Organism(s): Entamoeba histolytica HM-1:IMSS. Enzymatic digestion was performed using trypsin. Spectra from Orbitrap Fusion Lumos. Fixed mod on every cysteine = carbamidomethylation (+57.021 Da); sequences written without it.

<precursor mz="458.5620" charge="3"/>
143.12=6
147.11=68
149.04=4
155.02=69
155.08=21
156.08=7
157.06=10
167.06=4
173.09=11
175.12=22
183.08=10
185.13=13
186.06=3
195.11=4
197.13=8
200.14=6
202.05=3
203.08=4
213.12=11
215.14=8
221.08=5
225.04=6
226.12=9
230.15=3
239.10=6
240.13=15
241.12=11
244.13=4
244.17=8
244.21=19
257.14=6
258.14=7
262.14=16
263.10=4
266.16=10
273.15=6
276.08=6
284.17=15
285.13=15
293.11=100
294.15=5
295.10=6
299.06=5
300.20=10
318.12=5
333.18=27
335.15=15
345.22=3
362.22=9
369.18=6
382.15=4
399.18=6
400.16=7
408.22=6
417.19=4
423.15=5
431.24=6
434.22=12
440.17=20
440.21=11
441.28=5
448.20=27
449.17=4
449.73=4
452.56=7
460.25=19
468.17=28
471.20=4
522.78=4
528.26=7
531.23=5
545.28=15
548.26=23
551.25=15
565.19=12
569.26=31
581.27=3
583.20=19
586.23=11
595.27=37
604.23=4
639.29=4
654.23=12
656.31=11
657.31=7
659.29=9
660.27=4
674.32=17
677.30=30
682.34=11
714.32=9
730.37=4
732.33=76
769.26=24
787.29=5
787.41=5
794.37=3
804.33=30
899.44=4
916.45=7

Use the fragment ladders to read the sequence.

The precursor appears at m/z 458.5620 with charge 3+; its neutral mass is 1372.664 Da.

y series | from C-terminus | start H2O + H+ (19.018):
y1 147.11: +128.09 = K
y2 284.17: +137.06 = H
y3 431.24: +147.07 = F
y4 545.28: +114.04 = N
y5 674.32: +129.04 = E
y6 787.41: +113.09 = L/I
y7 916.45: +129.04 = E
Whole peptide (MH+) minus the last y ion: 457.22 = an unassigned stretch

Result: [457.22]ELENFHK, incomplete where a mass is shown. Mass does not tell L from I, so L stands for either.

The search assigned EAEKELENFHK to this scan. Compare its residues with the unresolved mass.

The gap of 457.22 is EAEK, calculated 457.217.
Calculated mass 1372.662 Da; observed 1372.664 Da.

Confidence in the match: almost certain, 99%
Marked peaks:
147.11: y1 +K
284.17: y2 +H
431.24: y3 +F
545.28: y4 +N
273.15: y4^2
674.32: y5 +E
787.41: y6 +L
916.45: y7 +E
522.78: y8^2 +K
266.16: y2-H2O
528.26: y4-NH3
656.31: y5-H2O
657.31: y5-NH3
449.73: y7-H2O^2
183.08: b2-H2O
440.21: b4-H2O
569.26: b5-H2O
285.13: b5-H2O^2
682.34: b6-H2O
173.09: a2
452.56: prec-H2O^3
399.18: internal-NFH